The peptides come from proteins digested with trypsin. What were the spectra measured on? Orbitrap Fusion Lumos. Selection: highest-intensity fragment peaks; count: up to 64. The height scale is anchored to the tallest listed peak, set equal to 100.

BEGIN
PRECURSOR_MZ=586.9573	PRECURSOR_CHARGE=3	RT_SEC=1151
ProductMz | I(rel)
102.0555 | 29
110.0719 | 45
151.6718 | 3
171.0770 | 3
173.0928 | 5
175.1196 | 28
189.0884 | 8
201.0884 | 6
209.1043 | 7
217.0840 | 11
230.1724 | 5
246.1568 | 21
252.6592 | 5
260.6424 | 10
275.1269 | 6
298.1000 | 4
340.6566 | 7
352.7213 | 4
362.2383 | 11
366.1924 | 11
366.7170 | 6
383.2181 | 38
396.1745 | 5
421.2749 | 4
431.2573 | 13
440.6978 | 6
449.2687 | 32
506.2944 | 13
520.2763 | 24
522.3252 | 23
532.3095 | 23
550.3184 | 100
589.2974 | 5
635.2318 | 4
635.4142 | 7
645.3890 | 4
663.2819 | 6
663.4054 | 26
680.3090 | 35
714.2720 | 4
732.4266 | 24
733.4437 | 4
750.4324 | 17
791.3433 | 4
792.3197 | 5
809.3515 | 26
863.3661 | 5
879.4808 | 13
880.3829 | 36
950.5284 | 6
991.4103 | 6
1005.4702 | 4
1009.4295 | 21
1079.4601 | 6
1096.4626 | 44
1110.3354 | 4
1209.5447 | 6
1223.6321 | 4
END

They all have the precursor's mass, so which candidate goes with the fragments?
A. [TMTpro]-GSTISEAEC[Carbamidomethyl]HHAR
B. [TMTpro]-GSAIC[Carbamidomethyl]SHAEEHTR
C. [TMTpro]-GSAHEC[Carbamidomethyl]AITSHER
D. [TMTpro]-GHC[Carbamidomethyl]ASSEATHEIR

A, that is, [TMTpro]-GSTISEAEC[Carbamidomethyl]HHAR.

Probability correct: 0.99
Explained peaks: 102.0555 (immonium E); 110.0719 (immonium H); 171.0770 (internal-ST-H2O); 173.0928 (internal-EA-CO); 175.1196 (y1); 189.0884 (internal-ST); 201.0884 (internal-EA); 209.1043 (internal-HA); 217.0840 (internal-SE); 246.1568 (y2); 260.6424 (y4++); 275.1269 (internal-HH); 298.1000 (internal-C[Carbamidomethyl]H); 340.6566 (y5++); 362.2383 (b1); 366.1924 (y3-NH3); 383.2181 (y3); 396.1745 (y6-H2O++); 421.2749 (a2); 431.2573 (b2-H2O); 440.6978 (y7++); 449.2687 (b2); 520.2763 (y4); 522.3252 (a3); 532.3095 (b3-H2O); 550.3184 (b3); 645.3890 (b4-H2O); 663.2819 (y5-NH3); 663.4054 (b4); 680.3090 (y5); 732.4266 (b5-H2O); 750.4324 (b5); 791.3433 (y6-H2O); 792.3197 (y6-NH3); 809.3515 (y6); 863.3661 (y7-NH3); 879.4808 (b6); 880.3829 (y7); 950.5284 (b7); 991.4103 (y8-H2O); 1009.4295 (y8); 1096.4626 (y9); 1209.5447 (y10)